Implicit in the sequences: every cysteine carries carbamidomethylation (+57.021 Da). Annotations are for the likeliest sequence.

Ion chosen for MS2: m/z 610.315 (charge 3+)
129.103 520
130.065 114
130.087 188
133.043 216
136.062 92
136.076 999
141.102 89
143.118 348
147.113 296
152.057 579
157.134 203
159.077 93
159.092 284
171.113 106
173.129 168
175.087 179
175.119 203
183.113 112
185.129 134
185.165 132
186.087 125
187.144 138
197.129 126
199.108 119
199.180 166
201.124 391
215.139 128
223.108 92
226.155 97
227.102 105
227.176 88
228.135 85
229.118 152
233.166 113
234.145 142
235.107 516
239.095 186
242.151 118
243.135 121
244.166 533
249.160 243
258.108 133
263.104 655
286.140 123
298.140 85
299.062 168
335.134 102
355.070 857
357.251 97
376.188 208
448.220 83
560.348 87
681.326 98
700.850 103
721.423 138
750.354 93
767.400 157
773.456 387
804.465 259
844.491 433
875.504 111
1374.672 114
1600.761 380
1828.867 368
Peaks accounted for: y1 +K at 147.113, y2 +P at 244.166, y3 +L at 357.251, y7 at 804.465, y8 +A at 875.504, b5 at 681.326, y1-H2O at 129.103, y1-NH3 at 130.087, y2-H2O at 226.155, a2 at 249.160, internal-NGY at 335.134, internal-NGYL at 448.220, immonium C(cam) at 133.043, immonium Y at 136.076
Rank 1: YIQEFCLANGYLLPK (90%)
Calculated mass: 1827.9229 Da | Intensity explained: 27% | Bonds covered: 6 of 14 | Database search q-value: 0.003

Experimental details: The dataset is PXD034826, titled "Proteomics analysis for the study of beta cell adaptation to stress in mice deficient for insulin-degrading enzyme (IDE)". Sample origin: Mus musculus. The sample: strain: NOD; material: pancreatic islets. Digest: trypsin. Instrument: timsTOF. Multiply charged fragments may be listed at their singly charged m/z, since the data were charge-deconvoluted.